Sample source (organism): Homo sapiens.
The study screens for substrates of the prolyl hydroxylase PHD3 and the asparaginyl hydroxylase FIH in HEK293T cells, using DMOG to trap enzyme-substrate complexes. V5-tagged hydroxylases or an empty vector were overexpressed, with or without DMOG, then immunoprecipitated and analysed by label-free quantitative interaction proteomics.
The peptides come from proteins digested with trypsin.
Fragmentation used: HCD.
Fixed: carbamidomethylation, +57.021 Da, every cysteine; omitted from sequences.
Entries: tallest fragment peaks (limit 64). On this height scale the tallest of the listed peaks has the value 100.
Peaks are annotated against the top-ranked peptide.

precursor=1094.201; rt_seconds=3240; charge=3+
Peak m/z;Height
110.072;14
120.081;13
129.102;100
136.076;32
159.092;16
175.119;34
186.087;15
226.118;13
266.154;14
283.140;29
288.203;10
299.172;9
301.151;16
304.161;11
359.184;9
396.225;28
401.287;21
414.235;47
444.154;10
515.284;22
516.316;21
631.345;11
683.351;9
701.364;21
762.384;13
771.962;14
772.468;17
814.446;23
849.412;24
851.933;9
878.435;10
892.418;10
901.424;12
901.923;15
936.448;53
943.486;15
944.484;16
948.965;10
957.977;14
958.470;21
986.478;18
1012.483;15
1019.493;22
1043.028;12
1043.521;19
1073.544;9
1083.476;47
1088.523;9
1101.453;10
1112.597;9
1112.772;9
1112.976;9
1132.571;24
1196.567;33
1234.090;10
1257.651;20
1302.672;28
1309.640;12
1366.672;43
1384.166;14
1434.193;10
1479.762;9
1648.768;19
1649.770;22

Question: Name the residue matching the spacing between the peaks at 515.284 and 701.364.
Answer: The interval measures 186.080 and matches tryptophan (W), residue mass 186.079.

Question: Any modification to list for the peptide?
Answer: Yep: oxidation on M21.

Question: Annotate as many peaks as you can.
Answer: 175.119: y1; 288.203: y2; 401.287: y3; 516.316: y4; 631.345: y5; 762.384: y6; 849.412: y7; 936.448: y8; 1083.476: y9; 1196.567: y10; 1309.640: y11; 1366.672: y12; 1479.762: y13; 1012.483: y18++; 1234.090: y22++; 1434.193: y25++; 301.151: b3; 414.235: b4; 515.284: b5; 701.364: b6; 814.446: b7; 943.486: b8; 1257.651: b11; 901.424: b16++; 957.977: b17++; 986.478: b18++; 1043.028: b19++; 1132.571: y10-CH4SO; 1302.672: y12-CH4SO; 283.140: b3-H2O; 396.225: b4-H2O; 683.351: b6-H2O; 892.418: b16-H2O++; 948.965: b17-H2O++; 1088.523: precursor-NH3+++; 444.154: internal-EPGC; 159.092: imm. W; 901.923: b16++ isotope; 944.484: b8 isotope; 958.470: b17++ isotope; 1043.521: b19++ isotope

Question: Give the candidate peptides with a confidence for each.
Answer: GDKITWIEGKEPGCETIGLLM[Oxidation]SSMDDLIR [0.99]

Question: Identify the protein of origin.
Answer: Egl nine homolog 1 (EGLN1, Q9GZT9), residues 253 to 281.

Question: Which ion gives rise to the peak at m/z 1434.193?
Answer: The m/z 1434.193 peak is y25++, meaning the last 25 residues (TWIEGKEPGCETIGLLMSSMDDLIR), charge 2+.